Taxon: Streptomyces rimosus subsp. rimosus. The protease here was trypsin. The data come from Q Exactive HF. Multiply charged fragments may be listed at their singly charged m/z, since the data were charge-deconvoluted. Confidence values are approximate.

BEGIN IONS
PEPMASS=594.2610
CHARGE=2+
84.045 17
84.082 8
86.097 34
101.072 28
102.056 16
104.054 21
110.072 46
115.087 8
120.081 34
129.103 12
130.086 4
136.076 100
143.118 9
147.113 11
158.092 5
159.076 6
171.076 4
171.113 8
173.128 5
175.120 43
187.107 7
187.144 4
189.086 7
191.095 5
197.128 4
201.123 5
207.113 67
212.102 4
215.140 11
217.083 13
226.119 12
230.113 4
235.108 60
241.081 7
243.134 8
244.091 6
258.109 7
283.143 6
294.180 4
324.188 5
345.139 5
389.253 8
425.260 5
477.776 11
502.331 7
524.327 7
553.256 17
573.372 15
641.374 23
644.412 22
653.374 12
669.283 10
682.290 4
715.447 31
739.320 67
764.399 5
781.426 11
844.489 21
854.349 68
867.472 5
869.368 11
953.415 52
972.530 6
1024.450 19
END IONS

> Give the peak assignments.
175.120 -> y1, 553.256 -> y4, 739.320 -> y6, 854.349 -> y7, 953.415 -> y8, 1024.450 -> y9, 235.108 -> b2, 158.092 -> y1-NH3, 207.113 -> a2, 143.118 -> internal AV-CO, 171.113 -> internal AV, 84.045 -> E-H2O immonium, 102.056 -> E immonium, 120.081 -> F immonium, 136.076 -> Y immonium

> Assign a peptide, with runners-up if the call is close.
1) YAVDGEC(+57.02)FAR (confidence 99%)

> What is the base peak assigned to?
The m/z 136.076 peak is Y immonium, meaning the immonium ion of tyrosine.